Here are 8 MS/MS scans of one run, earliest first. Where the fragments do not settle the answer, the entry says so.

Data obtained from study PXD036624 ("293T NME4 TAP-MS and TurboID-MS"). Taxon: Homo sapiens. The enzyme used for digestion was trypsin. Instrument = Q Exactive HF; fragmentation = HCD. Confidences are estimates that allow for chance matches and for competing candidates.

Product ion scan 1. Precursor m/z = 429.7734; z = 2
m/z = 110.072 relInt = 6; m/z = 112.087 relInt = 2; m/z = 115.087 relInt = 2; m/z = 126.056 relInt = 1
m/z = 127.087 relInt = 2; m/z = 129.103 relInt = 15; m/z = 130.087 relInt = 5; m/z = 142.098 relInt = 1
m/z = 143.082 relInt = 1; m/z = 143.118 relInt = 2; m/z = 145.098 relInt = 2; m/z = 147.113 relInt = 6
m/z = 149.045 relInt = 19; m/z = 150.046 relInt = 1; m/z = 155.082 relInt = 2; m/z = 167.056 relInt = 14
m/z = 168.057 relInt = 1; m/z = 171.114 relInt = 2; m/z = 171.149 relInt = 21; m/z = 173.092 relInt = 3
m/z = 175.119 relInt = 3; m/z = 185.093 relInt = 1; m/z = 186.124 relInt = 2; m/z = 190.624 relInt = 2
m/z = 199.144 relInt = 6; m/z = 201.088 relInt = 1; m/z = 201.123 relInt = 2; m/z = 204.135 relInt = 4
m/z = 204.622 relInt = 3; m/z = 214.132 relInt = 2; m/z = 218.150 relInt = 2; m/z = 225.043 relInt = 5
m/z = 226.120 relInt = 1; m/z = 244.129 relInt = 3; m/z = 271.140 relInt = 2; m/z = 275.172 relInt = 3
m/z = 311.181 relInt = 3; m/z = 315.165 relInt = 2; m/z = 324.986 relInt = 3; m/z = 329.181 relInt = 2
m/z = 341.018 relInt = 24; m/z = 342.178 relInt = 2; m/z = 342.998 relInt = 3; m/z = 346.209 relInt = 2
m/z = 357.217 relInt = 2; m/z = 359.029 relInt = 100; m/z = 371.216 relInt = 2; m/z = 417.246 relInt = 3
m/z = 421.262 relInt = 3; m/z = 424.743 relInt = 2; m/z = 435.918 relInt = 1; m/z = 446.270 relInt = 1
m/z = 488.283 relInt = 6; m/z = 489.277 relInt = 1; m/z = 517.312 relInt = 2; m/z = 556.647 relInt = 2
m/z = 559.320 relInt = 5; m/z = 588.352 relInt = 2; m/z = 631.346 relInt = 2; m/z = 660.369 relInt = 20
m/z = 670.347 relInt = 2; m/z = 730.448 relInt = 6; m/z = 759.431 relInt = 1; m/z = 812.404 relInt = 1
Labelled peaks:
y1 147.113
y2 204.135
y3 275.172
y8 730.448
b2 186.124
y1-H2O 129.103
y1-NH3 130.087
y4-NH3 357.217
p-NH3²⁺ 421.262
Best match: KGSVLVAGK [very likely, 90%]
Modifications: none
Theoretical neutral mass: 857.5335 Da
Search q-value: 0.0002
Source protein: Translation initiation factor IF-2, mitochondrial (MTIF2, P46199)
Taxon: Homo sapiens
Apparently also in the isolation window: VVTAAAQAK, charge 2, m/z 429.76; its peaks: b2 199.144, y2 218.150, y3 346.209, y4 417.246, y5 488.283, y6 559.320, y7 660.369

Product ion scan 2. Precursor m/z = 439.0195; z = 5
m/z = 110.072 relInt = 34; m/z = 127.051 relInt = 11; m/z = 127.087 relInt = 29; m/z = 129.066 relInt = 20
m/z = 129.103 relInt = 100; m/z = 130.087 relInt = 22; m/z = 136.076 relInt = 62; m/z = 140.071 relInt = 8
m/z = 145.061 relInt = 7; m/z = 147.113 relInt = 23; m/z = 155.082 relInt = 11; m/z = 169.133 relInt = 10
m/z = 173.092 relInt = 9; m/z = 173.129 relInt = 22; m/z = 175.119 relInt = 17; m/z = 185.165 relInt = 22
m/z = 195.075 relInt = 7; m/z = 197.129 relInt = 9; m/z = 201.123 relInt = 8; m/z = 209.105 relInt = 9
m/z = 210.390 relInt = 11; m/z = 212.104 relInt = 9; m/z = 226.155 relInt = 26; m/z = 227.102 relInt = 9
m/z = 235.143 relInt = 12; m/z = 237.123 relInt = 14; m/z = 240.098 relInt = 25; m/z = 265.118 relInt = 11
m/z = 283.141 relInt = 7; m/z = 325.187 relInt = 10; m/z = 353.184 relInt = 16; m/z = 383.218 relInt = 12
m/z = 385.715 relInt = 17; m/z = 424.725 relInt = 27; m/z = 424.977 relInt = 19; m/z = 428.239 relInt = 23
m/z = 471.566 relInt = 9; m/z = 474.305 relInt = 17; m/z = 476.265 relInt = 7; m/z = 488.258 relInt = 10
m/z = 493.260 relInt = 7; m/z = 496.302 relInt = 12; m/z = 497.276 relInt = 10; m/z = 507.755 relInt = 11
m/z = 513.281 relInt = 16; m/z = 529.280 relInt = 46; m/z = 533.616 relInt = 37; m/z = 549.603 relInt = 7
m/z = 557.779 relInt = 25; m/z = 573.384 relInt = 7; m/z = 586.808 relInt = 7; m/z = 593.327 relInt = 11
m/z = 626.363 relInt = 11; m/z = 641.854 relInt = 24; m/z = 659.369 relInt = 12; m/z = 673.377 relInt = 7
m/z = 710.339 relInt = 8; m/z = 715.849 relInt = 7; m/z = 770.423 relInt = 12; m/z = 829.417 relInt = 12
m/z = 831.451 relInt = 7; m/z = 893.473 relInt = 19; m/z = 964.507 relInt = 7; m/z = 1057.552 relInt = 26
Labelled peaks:
y1 175.119
y3 383.218
y4 496.302
y5 659.369
y7 893.473
y8 964.507
y10²⁺ 586.808
y12²⁺ 715.849
b5 497.276
b3-H2O 283.141
a2 145.061
imm(H) 110.072
imm(Y) 136.076
Best match: GDKPVTYEEAHAPHYIAHR [near certain, 99%]
Modifications: none
Theoretical neutral mass: 2190.0606 Da
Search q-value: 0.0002
Source protein: Small ribosomal subunit protein uS3m (MRPS24, Q96EL2)
Taxon: Homo sapiens

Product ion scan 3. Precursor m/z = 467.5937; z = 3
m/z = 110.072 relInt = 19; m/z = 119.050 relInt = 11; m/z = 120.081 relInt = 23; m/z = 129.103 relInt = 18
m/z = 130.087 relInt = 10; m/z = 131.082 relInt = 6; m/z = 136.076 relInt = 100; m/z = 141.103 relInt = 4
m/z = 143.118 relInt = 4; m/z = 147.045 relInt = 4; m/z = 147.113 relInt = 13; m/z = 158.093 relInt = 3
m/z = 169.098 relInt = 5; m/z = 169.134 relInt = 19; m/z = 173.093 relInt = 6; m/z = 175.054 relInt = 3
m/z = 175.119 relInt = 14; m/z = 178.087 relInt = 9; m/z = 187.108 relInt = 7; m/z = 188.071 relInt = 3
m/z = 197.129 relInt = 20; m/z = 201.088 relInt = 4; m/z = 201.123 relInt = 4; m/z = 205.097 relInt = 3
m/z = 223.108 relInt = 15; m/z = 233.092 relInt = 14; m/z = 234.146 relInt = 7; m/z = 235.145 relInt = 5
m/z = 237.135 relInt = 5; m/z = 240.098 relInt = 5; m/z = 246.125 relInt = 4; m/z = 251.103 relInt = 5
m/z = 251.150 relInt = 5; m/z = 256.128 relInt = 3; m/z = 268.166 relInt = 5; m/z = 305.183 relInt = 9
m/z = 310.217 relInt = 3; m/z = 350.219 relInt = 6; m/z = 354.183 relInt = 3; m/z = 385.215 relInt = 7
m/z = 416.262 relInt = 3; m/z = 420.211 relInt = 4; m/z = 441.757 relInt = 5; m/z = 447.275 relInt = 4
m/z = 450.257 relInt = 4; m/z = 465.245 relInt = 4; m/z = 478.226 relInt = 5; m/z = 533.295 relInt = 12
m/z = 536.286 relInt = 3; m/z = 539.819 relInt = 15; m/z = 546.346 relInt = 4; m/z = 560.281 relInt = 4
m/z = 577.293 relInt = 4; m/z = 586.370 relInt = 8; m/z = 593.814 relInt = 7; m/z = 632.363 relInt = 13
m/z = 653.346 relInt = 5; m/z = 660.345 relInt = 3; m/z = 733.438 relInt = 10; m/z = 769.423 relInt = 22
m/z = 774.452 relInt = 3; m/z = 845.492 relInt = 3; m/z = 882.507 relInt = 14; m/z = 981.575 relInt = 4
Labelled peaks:
y1 147.113
y3 305.183
y4 420.211
y5 533.295
y6 632.363
y1-H2O 129.103
y1-NH3 130.087
y2-NH3 187.108
a2 201.123
Best match: EVLELGQVLDTGK [very likely, 90%] / YSAPVIHVLDASK as its M+1 isotope [long shot, 5%]
Modifications: none
Theoretical neutral mass: 1399.7559 Da
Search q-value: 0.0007
Source protein: Protein canopy homolog 4 (CNPY4, Q8N129)
Taxon: Homo sapiens

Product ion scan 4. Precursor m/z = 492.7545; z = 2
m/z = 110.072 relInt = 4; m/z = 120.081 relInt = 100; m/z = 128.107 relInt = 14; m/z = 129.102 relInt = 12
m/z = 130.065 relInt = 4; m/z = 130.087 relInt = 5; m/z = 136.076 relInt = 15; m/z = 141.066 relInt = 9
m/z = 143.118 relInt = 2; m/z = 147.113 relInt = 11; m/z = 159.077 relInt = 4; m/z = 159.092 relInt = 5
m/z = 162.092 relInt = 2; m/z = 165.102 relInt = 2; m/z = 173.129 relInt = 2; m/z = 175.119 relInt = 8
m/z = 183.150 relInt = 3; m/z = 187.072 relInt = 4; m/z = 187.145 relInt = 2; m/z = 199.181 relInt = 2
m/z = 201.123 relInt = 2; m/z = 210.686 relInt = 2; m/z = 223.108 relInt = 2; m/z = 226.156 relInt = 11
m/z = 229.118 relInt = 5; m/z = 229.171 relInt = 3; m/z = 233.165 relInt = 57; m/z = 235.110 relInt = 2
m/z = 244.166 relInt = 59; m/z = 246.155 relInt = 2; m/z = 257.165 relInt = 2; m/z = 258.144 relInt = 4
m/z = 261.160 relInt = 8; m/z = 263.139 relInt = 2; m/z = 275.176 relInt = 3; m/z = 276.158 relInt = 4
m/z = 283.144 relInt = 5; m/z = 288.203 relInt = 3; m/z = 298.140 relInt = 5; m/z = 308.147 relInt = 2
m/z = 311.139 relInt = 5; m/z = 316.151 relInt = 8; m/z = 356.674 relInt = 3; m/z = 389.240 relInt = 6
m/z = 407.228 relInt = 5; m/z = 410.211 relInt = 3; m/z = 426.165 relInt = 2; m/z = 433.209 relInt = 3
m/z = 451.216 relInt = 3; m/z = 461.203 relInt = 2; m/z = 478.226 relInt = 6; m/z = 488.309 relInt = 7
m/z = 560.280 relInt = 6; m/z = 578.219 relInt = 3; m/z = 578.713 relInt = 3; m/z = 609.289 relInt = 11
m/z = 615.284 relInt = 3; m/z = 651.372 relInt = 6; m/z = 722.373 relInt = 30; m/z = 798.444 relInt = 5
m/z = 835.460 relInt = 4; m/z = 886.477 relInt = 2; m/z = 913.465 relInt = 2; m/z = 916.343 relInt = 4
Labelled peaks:
y1 147.113
y2 276.158
y3 389.240
y4 488.309
y5 651.372
y6 798.444
y7 913.465
b2 187.072
y1-H2O 129.102
y1-NH3 130.087
y2-H2O 258.144
a2 159.077
int(FYV) 410.211
int(DFY) 426.165
imm(F) 120.081
imm(Y) 136.076
Best match: ADFYVLEK [near certain, 99%]
Modifications: none
Theoretical neutral mass: 983.4964 Da
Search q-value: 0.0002
Source protein: Transcription elongation factor, mitochondrial (TEFM, Q96QE5)
Taxon: Homo sapiens

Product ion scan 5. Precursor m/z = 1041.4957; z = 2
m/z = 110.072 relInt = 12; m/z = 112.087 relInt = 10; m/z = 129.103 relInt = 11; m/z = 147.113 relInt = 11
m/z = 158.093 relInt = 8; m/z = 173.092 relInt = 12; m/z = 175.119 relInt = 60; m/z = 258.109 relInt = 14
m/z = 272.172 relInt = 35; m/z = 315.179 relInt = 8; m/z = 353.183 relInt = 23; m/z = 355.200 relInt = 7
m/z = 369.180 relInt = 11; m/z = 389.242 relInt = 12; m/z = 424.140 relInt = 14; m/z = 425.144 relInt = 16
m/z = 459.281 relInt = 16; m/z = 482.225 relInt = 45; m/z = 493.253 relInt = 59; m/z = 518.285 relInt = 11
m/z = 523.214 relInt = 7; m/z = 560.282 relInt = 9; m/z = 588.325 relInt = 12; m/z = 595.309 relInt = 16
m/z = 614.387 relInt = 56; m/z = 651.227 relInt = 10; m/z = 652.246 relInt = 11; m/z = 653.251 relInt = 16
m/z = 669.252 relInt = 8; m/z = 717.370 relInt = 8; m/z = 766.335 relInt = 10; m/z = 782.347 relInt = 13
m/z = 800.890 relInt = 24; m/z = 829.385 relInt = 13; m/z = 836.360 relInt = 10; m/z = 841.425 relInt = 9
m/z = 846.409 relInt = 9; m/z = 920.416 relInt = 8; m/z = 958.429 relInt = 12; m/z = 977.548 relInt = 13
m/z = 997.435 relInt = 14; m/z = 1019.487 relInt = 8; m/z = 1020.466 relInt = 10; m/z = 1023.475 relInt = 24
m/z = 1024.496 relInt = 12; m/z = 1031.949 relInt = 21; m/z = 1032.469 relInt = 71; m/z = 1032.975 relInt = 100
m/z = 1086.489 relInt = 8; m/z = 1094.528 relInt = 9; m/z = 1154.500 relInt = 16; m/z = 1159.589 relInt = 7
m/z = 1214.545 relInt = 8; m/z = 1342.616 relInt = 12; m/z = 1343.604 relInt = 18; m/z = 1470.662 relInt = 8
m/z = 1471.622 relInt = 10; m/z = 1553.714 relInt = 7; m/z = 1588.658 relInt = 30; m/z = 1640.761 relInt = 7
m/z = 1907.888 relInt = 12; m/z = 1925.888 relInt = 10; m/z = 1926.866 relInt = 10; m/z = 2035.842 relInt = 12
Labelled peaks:
y1 175.119
y3 459.281
y4 588.325
y5 717.370
y6 846.409
y12²⁺ 800.890
b3 353.183
b4 482.225
b5 595.309
b15 1907.888
y1-NH3 158.093
y6-NH3 829.385
y7-NH3 958.429
y8-NH3 1086.489
y9-NH3 1214.545
y10-NH3 1342.616
y11-NH3 1470.662
p-NH3²⁺ 1032.975
imm(R-NH3) 112.087
Best match: [Gln->pyro-Glu]-QLQELQQQQEEEERQR [near certain, 99%]
Modifications: cyclisation to pyroglutamate on the N-terminus
Theoretical neutral mass: 2080.9774 Da
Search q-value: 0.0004
Source protein: Nitric oxide-associated protein 1 (NOA1, Q8NC60)
Taxon: Homo sapiens

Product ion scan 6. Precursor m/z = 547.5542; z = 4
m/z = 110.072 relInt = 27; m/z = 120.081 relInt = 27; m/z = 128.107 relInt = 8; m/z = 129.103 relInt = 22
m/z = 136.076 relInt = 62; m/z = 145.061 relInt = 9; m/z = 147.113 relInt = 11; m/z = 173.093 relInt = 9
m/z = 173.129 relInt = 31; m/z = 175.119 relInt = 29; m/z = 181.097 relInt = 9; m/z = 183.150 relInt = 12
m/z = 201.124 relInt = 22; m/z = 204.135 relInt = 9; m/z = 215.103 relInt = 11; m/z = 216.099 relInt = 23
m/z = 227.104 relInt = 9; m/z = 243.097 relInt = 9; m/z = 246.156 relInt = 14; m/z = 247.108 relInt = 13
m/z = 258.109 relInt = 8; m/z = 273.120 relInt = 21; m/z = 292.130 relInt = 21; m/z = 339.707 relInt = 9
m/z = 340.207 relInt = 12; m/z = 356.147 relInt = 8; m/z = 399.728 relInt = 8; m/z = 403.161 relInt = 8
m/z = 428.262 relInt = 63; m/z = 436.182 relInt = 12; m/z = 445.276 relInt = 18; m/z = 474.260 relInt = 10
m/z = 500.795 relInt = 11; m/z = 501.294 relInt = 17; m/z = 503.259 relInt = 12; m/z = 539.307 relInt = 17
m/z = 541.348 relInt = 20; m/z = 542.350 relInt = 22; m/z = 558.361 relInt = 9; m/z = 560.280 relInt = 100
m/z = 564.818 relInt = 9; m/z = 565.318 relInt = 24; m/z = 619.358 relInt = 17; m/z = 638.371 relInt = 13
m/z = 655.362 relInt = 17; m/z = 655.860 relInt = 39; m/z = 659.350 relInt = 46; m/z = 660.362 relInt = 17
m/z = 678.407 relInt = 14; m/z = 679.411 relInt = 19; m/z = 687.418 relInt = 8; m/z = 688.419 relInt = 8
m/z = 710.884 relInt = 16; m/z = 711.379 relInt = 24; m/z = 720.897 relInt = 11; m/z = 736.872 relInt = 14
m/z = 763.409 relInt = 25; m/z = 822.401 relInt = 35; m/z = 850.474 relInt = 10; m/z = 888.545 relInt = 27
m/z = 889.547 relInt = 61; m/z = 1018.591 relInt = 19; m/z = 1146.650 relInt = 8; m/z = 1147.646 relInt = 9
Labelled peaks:
y1 175.119
y4 539.307
y5 638.371
imm(H) 110.072
Best match: REDKSPIAPEELALVHNLR [toss-up, 60%]
Apparently also in the isolation window: LSQYQEPLHLPGVR, charge 3, m/z 546.30; its peaks: b2 201.124, y4 428.262, y5 541.348, y6 678.407, y8 888.545

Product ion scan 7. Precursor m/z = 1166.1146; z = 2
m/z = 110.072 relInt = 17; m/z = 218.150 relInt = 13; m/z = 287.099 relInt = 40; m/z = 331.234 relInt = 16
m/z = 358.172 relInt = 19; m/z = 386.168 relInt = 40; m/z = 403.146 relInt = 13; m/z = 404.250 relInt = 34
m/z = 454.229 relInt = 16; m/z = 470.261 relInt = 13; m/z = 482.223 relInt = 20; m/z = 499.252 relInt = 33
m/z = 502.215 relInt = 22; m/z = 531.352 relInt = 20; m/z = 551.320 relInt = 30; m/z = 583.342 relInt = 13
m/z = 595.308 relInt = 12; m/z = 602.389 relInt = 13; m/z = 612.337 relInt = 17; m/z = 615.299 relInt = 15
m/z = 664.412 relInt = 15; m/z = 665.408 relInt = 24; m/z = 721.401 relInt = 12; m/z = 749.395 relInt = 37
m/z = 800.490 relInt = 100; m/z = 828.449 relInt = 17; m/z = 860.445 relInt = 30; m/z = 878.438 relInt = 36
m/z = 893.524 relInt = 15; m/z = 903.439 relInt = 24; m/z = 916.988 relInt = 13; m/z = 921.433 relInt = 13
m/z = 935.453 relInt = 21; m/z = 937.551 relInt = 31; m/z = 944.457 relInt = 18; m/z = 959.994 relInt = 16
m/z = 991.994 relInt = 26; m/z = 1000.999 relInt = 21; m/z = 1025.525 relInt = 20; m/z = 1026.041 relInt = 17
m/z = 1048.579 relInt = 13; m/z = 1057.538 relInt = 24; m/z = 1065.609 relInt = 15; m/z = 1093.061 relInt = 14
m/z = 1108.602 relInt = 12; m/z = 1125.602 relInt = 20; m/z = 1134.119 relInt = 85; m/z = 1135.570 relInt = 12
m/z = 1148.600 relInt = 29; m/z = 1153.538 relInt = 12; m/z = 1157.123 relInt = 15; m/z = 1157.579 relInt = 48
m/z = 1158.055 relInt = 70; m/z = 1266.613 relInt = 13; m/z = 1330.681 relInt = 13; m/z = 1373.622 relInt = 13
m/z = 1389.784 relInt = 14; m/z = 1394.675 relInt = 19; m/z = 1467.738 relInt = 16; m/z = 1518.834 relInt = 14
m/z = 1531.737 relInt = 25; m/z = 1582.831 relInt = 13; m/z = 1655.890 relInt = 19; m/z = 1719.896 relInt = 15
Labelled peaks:
y2 218.150
y3 331.234
y5 531.352
y6 602.389
y8 800.490
y9 937.551
y10 1065.609
y14 1582.831
y15 1719.896
y15²⁺ 860.445
y16²⁺ 916.988
y20²⁺ 1108.602
b3 287.099
b4 386.168
b5 499.252
b6 612.337
b7 749.395
b8 878.438
b10 1153.538
b11 1266.613
b12 1394.675
b13 1531.737
b17²⁺ 944.457
b18²⁺ 1000.999
b19²⁺ 1057.538
b20²⁺ 1093.061
y10-NH3 1048.579
y13-CH4SO 1389.784
y14-CH4SO 1518.834
y15-CH4SO 1655.890
y15-CH4SO²⁺ 828.449
b5-NH3 482.223
b6-NH3 595.308
b12-CH4SO 1330.681
b13-CH4SO 1467.738
b17-H2O²⁺ 935.453
b18-H2O²⁺ 991.994
a4 358.172
a7 721.401
p-CH4SO²⁺ 1134.119
int(PTASL) 470.261
int(PTASLI) 583.342
imm(H) 110.072
Best match: DGNVLLHEM[Oxidation]QIQHPTASLIAK [near certain, 99%]
Modifications: oxidation on M9
Theoretical neutral mass: 2330.2053 Da
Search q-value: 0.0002
Source protein: T-complex protein 1 subunit zeta (CCT6A, P40227)
Taxon: Homo sapiens

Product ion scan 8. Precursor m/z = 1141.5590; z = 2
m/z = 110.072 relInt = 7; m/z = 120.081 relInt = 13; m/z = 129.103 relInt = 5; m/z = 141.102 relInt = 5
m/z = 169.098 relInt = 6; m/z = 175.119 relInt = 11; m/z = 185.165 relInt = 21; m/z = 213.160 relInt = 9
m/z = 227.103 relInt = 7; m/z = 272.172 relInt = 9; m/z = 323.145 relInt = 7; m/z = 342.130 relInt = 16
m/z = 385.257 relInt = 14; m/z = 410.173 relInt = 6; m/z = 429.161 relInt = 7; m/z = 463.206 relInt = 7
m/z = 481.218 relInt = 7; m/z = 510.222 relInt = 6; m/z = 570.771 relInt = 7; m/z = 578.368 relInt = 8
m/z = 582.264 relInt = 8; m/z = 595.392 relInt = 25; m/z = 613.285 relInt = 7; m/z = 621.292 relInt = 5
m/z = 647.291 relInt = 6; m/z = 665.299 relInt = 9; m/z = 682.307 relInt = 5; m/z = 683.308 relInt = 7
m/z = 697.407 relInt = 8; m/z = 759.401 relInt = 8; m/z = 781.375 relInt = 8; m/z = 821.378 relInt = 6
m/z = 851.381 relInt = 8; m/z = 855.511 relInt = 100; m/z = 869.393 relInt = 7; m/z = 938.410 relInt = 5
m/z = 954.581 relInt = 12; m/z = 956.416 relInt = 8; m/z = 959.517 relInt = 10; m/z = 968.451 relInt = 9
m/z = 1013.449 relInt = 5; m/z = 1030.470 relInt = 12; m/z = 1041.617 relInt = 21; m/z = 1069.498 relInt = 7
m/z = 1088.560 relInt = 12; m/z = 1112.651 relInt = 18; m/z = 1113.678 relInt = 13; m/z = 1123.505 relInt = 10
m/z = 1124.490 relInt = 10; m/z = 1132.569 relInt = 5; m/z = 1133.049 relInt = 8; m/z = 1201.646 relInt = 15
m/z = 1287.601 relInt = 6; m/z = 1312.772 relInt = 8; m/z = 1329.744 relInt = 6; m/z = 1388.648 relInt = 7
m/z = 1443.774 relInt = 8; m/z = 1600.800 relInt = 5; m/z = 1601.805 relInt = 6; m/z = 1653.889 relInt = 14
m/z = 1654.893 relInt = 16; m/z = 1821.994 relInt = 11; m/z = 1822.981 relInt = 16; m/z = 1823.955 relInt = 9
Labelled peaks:
y1 175.119
y2 272.172
y3 385.257
y7 759.401
y9 959.517
y10 1088.560
y11 1201.646
y12 1329.744
y13 1443.774
p-NH3²⁺ 1133.049
imm(F) 120.081
Best match: GGTESEMFNKLESIATSDIPR [very likely, 90%]
Modifications: none
Theoretical neutral mass: 2281.0896 Da
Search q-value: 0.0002
Source protein: DNA polymerase subunit gamma-1 (POLG, P54098)
Taxon: Homo sapiens